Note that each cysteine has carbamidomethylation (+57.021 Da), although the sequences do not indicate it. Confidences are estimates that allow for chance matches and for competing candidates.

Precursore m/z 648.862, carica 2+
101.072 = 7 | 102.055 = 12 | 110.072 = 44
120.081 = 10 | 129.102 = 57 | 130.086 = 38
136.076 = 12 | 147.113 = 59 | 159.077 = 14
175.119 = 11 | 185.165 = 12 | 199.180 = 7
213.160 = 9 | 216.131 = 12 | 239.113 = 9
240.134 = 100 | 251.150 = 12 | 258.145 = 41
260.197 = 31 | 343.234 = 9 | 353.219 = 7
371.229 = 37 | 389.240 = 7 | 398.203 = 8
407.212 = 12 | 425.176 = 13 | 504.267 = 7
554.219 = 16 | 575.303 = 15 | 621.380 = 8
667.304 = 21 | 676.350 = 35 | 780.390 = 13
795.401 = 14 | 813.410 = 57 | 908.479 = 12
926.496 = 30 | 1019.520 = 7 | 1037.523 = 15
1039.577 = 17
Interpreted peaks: 147.113 y_1 +K | 260.197 y_2 +L | 389.240 y_3 +E | 504.267 y_4 +D | 575.303 y_5 +A | 676.350 y_6 +T | 813.410 y_7 +H | 407.212 y_7++ | 926.496 y_8 +L | 1039.577 y_9 +L | 159.077 b_2 +GT | 258.145 b_3 +V | 371.229 b_4 +L | 908.479 b_9 | 1037.523 b_10 +E | 129.102 y_1-H2O | 130.086 y_1-NH3 | 795.401 y_7-H2O | 398.203 y_7-H2O++ | 240.134 b_3-H2O | 353.219 b_4-H2O | 1019.520 b_10-H2O | 343.234 a_4 | 185.165 int VL-CO | 213.160 int VL | 239.113 int HT | 251.150 int LH | 425.176 int HTAD | 102.055 Imm-E | 110.072 Imm-H
Candidate peptides: {"GTVLLHTADELK": "almost certain"}
PTMs: none | Theoretical neutral mass: 1295.7085 Da | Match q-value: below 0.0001 | Source protein: T-complex protein 1 subunit theta (EmuJ_000683800, A0A068YAT9) | Observed mass: 1295.709 Da | Residues whose order the peaks leave open: G1-T2

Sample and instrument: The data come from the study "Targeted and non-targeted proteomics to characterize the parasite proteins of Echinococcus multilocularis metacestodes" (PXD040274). The sample material stems from Echinococcus multilocularis. Digestion protease: trypsin. Peptide fragmentation: HCD.